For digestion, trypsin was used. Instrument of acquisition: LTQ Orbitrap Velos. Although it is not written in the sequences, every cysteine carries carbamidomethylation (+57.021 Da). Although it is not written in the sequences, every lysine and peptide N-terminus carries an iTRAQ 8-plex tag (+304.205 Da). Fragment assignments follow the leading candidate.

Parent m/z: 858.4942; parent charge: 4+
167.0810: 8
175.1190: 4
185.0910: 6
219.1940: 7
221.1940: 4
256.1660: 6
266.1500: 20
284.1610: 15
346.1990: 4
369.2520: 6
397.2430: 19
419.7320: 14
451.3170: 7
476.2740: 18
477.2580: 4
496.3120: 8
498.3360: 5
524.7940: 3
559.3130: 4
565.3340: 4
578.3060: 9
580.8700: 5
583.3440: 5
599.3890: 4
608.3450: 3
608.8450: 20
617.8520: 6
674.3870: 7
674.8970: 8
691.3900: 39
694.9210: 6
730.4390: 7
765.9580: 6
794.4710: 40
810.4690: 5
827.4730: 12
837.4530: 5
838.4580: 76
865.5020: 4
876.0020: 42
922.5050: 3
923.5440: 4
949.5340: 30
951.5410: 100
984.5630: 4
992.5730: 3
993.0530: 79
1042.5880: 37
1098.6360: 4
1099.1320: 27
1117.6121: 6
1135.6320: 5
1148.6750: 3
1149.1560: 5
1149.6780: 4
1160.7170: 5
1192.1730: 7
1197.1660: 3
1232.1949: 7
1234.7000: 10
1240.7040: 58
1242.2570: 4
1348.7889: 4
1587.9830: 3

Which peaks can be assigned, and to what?
y1 +R = 175.12, y4 +PLL = 498.34, y5 +T = 599.39, y7 +EK = 1160.72, y7++ = 580.87, y9++ +LD = 694.92, y10++ +A = 730.44, y11++ +A = 765.96, y12++ +G = 794.47, y13++ +Y = 876.00, y14++ +F = 949.53, y15++ +S = 993.05, y16++ +V = 1042.59, y17++ +L = 1099.13, y18++ +V = 1148.68, y19++ +S = 1192.17, y20++ +P = 1240.70, y20+++ = 827.47, b2 +GD = 477.26, b3 +T = 578.31, b4 +I = 691.39, b5 +F = 838.46, b6 +I = 951.54, b8 +PS = 1135.63, b9 +V = 1234.70, y20-NH3++ = 1232.19, b8-H2O = 1117.61, a5 = 810.47, a6 = 923.54, PS-H2O internal = 167.08, PS internal = 185.09, AAL internal = 256.17, PSV-H2O internal = 266.15, PSV internal = 284.16, IPSV internal = 397.24, PSVLV internal = 496.31, PSVLVS internal = 583.34

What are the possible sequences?
GDTIFIPSVLVSFYGAALDEKTPLLR, firm

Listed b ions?
b2, b3, b4, b5, b6, b8 and b9.

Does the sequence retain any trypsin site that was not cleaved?
1: after K21.

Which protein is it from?
GLNA, glutamine synthase (GLNA, B7G6Q6), residues 166 to 191.